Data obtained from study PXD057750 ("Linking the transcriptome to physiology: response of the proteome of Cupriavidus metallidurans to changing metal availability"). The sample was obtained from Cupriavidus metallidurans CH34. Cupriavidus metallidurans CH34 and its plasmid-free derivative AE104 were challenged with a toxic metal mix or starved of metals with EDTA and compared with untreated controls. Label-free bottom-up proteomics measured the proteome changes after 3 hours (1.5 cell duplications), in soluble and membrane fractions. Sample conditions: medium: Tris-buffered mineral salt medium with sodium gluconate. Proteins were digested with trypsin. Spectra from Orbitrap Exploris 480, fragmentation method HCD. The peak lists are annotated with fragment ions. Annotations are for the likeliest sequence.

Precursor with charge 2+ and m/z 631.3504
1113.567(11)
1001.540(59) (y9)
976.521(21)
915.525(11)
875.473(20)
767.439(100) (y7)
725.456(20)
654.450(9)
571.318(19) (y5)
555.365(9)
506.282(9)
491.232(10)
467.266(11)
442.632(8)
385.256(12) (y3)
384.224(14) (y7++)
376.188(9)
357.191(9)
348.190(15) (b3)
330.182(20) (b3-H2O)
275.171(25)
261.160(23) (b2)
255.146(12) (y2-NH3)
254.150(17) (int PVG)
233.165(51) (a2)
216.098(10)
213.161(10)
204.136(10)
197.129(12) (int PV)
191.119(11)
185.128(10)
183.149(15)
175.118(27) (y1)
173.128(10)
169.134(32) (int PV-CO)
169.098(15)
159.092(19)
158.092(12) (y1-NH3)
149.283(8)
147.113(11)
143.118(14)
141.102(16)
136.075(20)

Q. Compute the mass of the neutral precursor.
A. That works out to 1260.686 Da: (m/z − 1.00728) × 2.

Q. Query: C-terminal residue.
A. Arginine, symbol R.

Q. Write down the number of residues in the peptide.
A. Peptide length = 11 residues.

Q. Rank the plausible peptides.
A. LFSFPVGELPR (prob. 99%)

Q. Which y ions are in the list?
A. y1, y3, y5, y7 and y9.

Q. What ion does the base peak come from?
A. What appears at m/z 767.439 is y7, namely the last 7 residues (PVGELPR), charge 1+.

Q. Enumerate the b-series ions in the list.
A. b2 and b3.

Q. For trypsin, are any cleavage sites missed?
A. Count: 0.